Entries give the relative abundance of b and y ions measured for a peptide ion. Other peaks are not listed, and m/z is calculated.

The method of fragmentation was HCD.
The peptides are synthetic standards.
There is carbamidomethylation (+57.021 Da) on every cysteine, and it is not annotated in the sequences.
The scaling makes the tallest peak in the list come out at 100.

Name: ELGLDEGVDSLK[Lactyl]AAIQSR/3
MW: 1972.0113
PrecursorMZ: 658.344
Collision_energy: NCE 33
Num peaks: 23
175.119 15 y1
243.134 4 b2
252.150 2 y4^2
262.151 10 y2
300.155 5 b3
390.210 22 y3
413.239 1 b4
423.246 6 y7^2
479.788 2 y8^2
503.294 31 y4
528.266 3 b5
574.331 59 y5
645.368 100 y6
657.309 3 b6
714.330 4 b7
813.399 5 b8
845.484 47 y7
928.426 4 b9
958.568 6 y8
1015.458 6 b10
1045.600 4 y9
1128.542 5 b11
1160.627 13 y10

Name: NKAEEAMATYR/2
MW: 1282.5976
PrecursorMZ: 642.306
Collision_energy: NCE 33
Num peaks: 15
175.119 35 y1
243.145 15 b2
314.182 20 b3
321.157 4 y5^2
338.182 14 y2
439.230 4 y3
443.225 4 b4
510.267 6 y4
585.285 12 y10^2
641.308 11 y5
712.345 22 y6
841.387 25 y7
970.430 66 y8
1041.467 100 y9
1169.562 3 y10

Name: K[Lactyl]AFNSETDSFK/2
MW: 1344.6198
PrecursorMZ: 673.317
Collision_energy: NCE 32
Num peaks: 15
147.113 40 y1
272.160 92 b2
294.181 8 y2
375.177 1 b6^2
381.213 25 y3
419.229 33 b3
496.240 18 y4
533.272 10 b4
597.288 13 y5
620.304 6 b5
726.330 22 y6
813.362 30 y7
927.405 49 y8
1074.474 100 y9
1145.511 32 y10

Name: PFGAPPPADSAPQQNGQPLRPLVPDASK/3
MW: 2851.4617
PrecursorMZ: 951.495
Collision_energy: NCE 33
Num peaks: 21
147.113 21 y1
234.145 19 y2
245.128 24 b2
302.150 100 b3
305.182 22 y3
373.187 39 b4
470.240 22 b5
517.262 55 y5
826.467 21 y8
923.003 34 y17^2
958.521 6 y18^2
1002.037 9 y19^2
1059.551 9 y20^2
1095.069 6 y21^2
1143.595 24 y22^2
1192.122 55 y23^2
1192.705 15 y11
1240.648 37 y24^2
1377.785 12 y13
1491.828 9 y14
1844.998 15 y17

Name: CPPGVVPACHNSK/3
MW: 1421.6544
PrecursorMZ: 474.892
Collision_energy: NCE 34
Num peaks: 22
147.113 13 y1
234.145 4 y2
258.091 8 b2
323.142 1 y5^2
348.188 10 y3
355.143 4 b3
358.661 2 y6^2
407.187 33 y7^2
412.165 15 b4
456.721 3 y8^2
485.247 18 y4
511.233 38 b5
583.293 8 y11^2
610.302 13 b6
631.819 3 y12^2
645.277 22 y5
716.314 17 y6
778.392 1 b8
813.367 100 y7
912.436 9 y8
1011.504 2 y9
1068.526 5 y10

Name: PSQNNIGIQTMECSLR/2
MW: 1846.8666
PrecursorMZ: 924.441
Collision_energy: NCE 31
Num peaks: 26
175.119 25 y1
185.092 6 b2
288.203 5 y2
313.151 17 b3
375.235 5 y3
427.194 20 b4
535.266 10 y4
541.237 28 b5
654.321 21 b6
654.326 21 y11^2
664.308 8 y5
711.342 3 b7
711.347 3 y12^2
768.369 2 y13^2
795.349 11 y6
824.426 9 b8
896.396 14 y7
952.485 3 b9
1024.455 41 y8
1137.539 14 y9
1194.561 100 y10
1307.645 9 y11
1421.688 12 y12
1535.730 7 y13
1673.762 2 b15
1750.821 2 y15

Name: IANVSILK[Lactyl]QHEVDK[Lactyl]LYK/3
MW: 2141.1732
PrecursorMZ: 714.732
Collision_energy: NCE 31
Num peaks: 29
147.113 31 y1
185.128 76 b2
299.171 60 b3
310.176 36 y2
398.240 7 b4
419.239 2 y6^2
423.260 15 y3
485.272 2 b5
598.356 2 b6
623.376 21 y4
653.362 1 b11^2
711.440 1 b7
716.378 32 y10^2
738.403 11 y5
772.920 41 y11^2
829.462 28 y12^2
837.472 14 y6
872.978 100 y13^2
922.512 30 y14^2
966.514 12 y7
979.533 28 y15^2
998.541 1 b16^2
1015.052 50 y16^2
1039.615 1 b9
1103.573 21 y8
1231.632 12 y9
1431.748 11 y10
1544.832 9 y11
1744.948 3 y13

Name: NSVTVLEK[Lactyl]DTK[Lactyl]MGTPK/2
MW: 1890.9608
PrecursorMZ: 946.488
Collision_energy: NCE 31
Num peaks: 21
147.113 19 y1
202.082 35 b2
244.166 57 y2
301.151 50 b3
345.213 11 y3
402.198 100 b4
472.258 2 b8^2
501.267 36 b5
580.296 9 b10^2
614.351 16 b6
743.393 6 b7
834.439 27 y7
889.466 1 y15^2
943.509 1 b8
949.466 23 y8
1149.582 31 y9
1278.625 24 y10
1391.709 30 y11
1490.741 5 b12
1490.777 5 y12
1591.825 18 y13

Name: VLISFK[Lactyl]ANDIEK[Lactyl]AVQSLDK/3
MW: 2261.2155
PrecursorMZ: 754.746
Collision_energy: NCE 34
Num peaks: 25
147.113 26 y1
213.160 82 b2
262.140 34 y2
326.244 12 b3
375.224 13 y3
413.276 10 b4
462.256 63 y4
480.772 11 y8^2
560.344 7 b5
587.329 5 b10^2
590.314 47 y5
689.383 78 y6
716.370 6 y12^2
760.420 100 y7
831.497 10 b7
945.540 9 b8
960.536 66 y8
1060.567 30 b9
1089.579 73 y9
1173.651 5 b10
1202.663 10 y10
1302.694 8 b11
1317.690 7 y11
1431.733 12 y12
1502.770 13 y13

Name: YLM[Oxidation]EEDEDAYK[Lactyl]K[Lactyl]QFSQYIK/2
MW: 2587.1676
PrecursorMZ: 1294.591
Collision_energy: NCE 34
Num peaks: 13
147.113 29 y1
260.197 40 y2
277.155 59 b2
423.260 52 y3
424.190 42 b3
638.351 80 y5
785.419 67 y6
896.444 64 y13^2
913.478 50 y7
1113.594 100 y8
1313.710 61 y9
1476.773 31 y10
1547.810 24 y11